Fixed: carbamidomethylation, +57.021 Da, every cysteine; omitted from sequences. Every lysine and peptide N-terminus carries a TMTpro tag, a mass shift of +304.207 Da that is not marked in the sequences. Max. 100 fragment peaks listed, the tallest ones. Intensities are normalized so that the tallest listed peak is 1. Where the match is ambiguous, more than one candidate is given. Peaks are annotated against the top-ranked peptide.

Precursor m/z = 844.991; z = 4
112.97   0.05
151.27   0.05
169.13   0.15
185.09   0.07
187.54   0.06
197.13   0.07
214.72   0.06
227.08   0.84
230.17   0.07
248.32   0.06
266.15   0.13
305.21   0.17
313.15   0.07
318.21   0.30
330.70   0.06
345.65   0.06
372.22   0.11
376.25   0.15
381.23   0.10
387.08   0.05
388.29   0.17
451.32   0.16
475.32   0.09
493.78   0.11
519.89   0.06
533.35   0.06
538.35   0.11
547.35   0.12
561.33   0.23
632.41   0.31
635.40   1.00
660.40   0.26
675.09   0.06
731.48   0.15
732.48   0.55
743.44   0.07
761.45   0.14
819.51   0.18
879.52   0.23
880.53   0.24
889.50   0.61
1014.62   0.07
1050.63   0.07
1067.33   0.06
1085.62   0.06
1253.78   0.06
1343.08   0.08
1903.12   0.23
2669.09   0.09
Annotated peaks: 169.13 (internal-PV-CO), 185.09 (internal-PS), 197.13 (internal-PV), 305.21 (tag ion), 313.15 (internal-PSQ), 318.21 (y3^2+), 376.25 (b1), 451.32 (y1), 538.35 (y2), 547.35 (internal-NK), 561.33 (b3), 635.40 (y3), 660.40 (b4), 743.44 (b5-H2O), 761.45 (b5), 879.52 (y5), 880.53 (y5 M+1), 889.50 (b6), 1085.62 (b8), 1903.12 (b13)
Shortlist:
- AQGVTQPVSLANKPVPSQSPFPSK (90%)
Elemental formula: C134[13C]21H253N33[15N]6O43
Monoisotopic mass: 3375.9336 Da
Share of listed intensity explained: 53%
Cleavages seen: 11 of 23
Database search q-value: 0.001
Protein: YLP motif-containing protein 1 (Ylpm1, A0A0G2JYQ3)
Position in protein: 923-946
Organism: Rattus norvegicus
Neutral mass: 3375.935 Da
Residues whose order the peaks leave open: Q2-G3, P7-V8, S9-K13, P14-S19, P20-F21

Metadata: The sample comes from Rattus norvegicus. Digest: trypsin. These spectra were measured on Orbitrap Exploris 480. These are deconvoluted peaks, so an ion of higher charge, the precursor included, can appear at its 1+ m/z.